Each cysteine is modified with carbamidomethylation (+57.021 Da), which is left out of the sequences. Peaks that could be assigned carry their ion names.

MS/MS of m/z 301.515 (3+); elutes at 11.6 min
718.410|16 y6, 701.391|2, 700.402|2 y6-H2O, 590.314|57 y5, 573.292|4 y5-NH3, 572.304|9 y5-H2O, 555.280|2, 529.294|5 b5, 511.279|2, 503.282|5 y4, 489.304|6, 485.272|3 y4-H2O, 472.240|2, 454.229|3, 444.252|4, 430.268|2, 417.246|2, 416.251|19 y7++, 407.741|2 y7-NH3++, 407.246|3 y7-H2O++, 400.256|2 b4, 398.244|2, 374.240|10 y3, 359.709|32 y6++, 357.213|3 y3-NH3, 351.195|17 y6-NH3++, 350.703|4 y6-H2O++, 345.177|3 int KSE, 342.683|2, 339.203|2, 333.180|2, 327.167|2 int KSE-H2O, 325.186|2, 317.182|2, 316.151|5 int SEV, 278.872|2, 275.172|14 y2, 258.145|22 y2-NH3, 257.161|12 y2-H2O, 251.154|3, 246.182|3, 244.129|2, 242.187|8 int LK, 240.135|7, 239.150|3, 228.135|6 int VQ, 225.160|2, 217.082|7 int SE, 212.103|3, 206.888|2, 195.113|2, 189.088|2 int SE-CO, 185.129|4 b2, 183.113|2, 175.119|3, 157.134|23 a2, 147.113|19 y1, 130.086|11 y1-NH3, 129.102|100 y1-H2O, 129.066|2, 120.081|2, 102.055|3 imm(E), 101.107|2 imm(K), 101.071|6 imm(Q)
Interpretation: ALKSEVQK (confidence 0.99)
PTMs: none | Chemical formula: C39H71N11O13 | Cleavages seen: 7 of 7 | From protein: Kinectin (KTN1, Q86UP2) | Protein positions: 709-716 | Residues whose order the peaks leave open: none

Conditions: Sample source (organism): Homo sapiens. The peptides come from proteins digested with trypsin. The method of fragmentation was HCD.